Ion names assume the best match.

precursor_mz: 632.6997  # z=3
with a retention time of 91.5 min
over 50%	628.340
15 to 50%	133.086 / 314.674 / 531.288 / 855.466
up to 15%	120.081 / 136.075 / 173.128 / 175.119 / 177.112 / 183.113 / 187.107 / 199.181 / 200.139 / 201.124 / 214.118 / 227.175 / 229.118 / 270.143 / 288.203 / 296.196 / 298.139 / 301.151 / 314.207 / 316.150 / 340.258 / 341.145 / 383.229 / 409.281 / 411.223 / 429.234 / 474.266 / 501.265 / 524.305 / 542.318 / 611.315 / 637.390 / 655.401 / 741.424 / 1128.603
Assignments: y1 at 175.119, int SV at 187.107, int IL-CO at 199.181, a2 at 201.124, int VN at 214.118, int IL at 227.175, b2 at 229.118, y2 at 288.203, int SIL-H2O at 296.196, b3-H2O at 298.139, int SVN at 301.151, int SIL at 314.207, y6(2+) at 314.674, b3 at 316.150, int ILL at 340.258, int PGGE at 341.145, b4-H2O at 411.223, b4 at 429.234, y4 at 474.266, b5-H2O at 524.305, y5 at 531.288, b5 at 542.318, y6-NH3 at 611.315, y6 at 628.340, b6-H2O at 637.390, b6 at 655.401, y7 at 741.424, y8 at 855.466, y11 at 1128.603
Possible peptides:
  LDSILLLSSVNLPGGELR: 99%
Modified residues: none
Backbone bonds with an ion: 13 of 17

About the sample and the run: Material from Drosophila melanogaster was analysed. The proteins were cleaved with trypsin. The instrument in this experiment was Q Exactive; ions were fragmented by HCD.